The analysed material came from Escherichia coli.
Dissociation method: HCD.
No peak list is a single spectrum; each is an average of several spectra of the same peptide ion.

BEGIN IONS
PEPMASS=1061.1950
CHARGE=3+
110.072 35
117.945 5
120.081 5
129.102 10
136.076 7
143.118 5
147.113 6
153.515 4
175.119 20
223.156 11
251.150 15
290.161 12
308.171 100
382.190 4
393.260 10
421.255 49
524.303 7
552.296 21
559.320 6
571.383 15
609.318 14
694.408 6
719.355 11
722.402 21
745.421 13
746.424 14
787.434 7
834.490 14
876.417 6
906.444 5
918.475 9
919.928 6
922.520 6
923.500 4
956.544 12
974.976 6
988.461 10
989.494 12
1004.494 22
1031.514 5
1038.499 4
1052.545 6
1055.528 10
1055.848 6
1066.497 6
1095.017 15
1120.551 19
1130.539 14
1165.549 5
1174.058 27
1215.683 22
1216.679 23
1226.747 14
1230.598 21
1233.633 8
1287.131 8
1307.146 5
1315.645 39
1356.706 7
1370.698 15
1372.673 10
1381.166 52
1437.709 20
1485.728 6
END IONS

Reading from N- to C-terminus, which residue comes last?
It is arginine (R).

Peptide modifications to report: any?
No, none.

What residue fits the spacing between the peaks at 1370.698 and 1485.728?
Subtraction gives 115.030, which matches the residue mass of aspartate (D) (115.027).

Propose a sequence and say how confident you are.
AVHIMGLLSAGGVHSHEDHIMAMVELAAER
Confidence: secure, 99%

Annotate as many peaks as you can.
175.12: y1; 559.32: y5; 787.43: y7; 918.48: y8; 1120.55: y10; 1233.63: y11; 1370.70: y12; 1485.73: y13; 876.42: y15 2+; 919.93: y16 2+; 988.46: y17 2+; 1066.50: y19 2+; 1095.02: y20 2+; 1130.54: y21 2+; 1174.06: y22 2+; 1230.60: y23 2+; 1287.13: y24 2+; 1315.65: y25 2+; 1381.17: y26 2+; 1437.71: y27 2+; 1004.49: y28 3+; 308.17: b3; 421.26: b4; 552.30: b5; 609.32: b6; 722.40: b7; 922.52: b9; 906.44: b18 2+; 974.98: b19 2+; 1031.51: b20 2+; 1165.55: y22-NH3 2+; 1307.15: y25-NH3 2+; 290.16: b3-H2O; 143.12: a2; 393.26: a4; 524.30: a5; 694.41: a7; 1055.53: prec-NH3 3+; 223.16: int. HI-CO; 251.15: int. HI; 382.19: int. HIM; 110.07: H immonium; 1055.85: prec-NH3 3+ isotope